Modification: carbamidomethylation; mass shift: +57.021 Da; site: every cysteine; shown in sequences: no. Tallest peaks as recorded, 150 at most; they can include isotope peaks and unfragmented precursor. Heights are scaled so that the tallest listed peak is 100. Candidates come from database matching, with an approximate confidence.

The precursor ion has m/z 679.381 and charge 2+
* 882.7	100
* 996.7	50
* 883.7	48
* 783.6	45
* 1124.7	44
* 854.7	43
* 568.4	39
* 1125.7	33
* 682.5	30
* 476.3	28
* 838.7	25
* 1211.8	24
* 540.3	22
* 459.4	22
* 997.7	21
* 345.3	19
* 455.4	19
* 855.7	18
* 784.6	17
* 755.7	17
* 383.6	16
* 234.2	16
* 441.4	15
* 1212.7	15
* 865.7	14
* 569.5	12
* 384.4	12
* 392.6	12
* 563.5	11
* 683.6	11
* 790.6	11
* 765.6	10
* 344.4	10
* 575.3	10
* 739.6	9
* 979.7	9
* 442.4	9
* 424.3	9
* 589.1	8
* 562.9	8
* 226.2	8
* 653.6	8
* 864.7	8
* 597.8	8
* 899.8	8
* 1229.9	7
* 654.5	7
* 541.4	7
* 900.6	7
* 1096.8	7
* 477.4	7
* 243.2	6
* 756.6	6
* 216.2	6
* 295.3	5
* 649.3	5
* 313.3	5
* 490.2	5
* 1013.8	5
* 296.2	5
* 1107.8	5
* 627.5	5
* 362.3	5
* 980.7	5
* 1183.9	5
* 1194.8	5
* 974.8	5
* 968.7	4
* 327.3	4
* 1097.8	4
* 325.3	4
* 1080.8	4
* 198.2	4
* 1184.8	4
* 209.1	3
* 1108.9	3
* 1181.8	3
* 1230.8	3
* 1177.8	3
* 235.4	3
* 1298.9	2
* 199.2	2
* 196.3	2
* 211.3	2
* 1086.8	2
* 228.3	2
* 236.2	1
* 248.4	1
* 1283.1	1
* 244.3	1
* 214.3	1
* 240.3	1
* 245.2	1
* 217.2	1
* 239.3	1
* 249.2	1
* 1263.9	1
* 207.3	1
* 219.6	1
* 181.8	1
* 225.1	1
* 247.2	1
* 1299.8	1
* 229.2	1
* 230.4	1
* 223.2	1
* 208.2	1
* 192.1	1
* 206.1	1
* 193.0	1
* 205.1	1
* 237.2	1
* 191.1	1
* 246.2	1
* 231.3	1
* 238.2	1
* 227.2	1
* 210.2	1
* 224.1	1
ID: RVQALNTVNQSK
P(correct): 0.99
PTMs: none | Elemental formula: C56H100N20O19 | Calculated monoisotopic mass: 1356.7474 Da | Explained intensity: 62% | Backbone bonds with an ion: 9 of 11 | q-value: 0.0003 | Protein's organism: Homo sapiens
Interpreted peaks: b8 = 882.7, b9 = 996.7, b8 isotope = 883.7, b7 = 783.6, b10 = 1124.7, b5 = 568.4, b10 isotope = 1125.7, b6 = 682.5, y4 = 476.3, b11 = 1211.8, b9 isotope = 997.7, y3-NH3 = 345.3, b4 = 455.4, b7 isotope = 784.6, y2 = 234.2, b11 isotope = 1212.7, b5 isotope = 569.5, b3 = 384.4, b7++ = 392.6, b6 isotope = 683.6, y7 = 790.6, b7-H2O = 765.6, y3-H2O = 344.4, y5 = 575.3, b9-NH3 = 979.7, b10++ = 562.9, b8-H2O = 864.7, a10 = 1096.8, y4 isotope = 477.4, y2-H2O = 216.2, b10-NH3 = 1107.8, y3 = 362.3, b9-NH3 isotope = 980.7, b11-NH3 = 1194.8, a9 = 968.7, b10-NH3 isotope = 1108.9

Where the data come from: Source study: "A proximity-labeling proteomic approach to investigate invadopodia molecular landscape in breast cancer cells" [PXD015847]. Sample origin: Homo sapiens. enzyme=trypsin. Source instrument: LTQ Orbitrap Velos. Fragment tolerance: 0.5 m/z.